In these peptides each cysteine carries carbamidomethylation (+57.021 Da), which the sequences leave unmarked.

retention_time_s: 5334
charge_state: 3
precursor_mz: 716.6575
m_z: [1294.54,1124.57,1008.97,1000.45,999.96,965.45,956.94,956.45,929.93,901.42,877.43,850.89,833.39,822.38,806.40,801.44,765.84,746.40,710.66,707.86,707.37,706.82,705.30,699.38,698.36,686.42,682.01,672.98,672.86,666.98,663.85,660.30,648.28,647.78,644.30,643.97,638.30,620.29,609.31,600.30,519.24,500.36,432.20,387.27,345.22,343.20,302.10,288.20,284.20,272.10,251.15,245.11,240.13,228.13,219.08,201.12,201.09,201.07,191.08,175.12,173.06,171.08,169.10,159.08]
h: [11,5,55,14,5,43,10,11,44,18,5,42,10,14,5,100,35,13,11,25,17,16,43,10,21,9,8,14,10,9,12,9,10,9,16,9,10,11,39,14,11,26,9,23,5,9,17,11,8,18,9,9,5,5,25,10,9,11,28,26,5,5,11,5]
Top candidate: MSAGTGIVHSEMNKGESPCR (0.99)
Modifications: only the fixed ones; Monoisotopic mass: 2146.9558 Da; Precursor mass error: -2.4 ppm; Share of listed intensity explained: 53%; Backbone bonds with an ion: 14 of 19; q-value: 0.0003; Precursor neutral mass: 2146.951 Da
Fragment matches:
159.08  SA internal
175.12  y1
191.08  a2
201.07  b2-H2O
219.08  b2
272.10  b3-H2O
432.20  y3
519.24  y4
620.29  y17^3
643.97  y18^3
644.30  y18^3 M+1
647.78  y11^2
648.28  y5
672.98  y19^3
705.30  y6
710.66  prec-H2O^3
765.84  y13^2
822.38  y14^2
833.39  y7
850.89  y15^2
901.42  y16^2
929.93  y17^2
956.45  y18-H2O^2
956.94  y18-NH3^2
965.45  y18^2
999.96  y19-H2O^2
1000.45  y19-NH3^2
1008.97  y19^2
1294.54  y11

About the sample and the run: Sample details: organism: Synechococcus; treatment: cyanophage infection. Peptides were generated by digestion with trypsin. Recorded with HCD fragmentation (instrument: Q Exactive).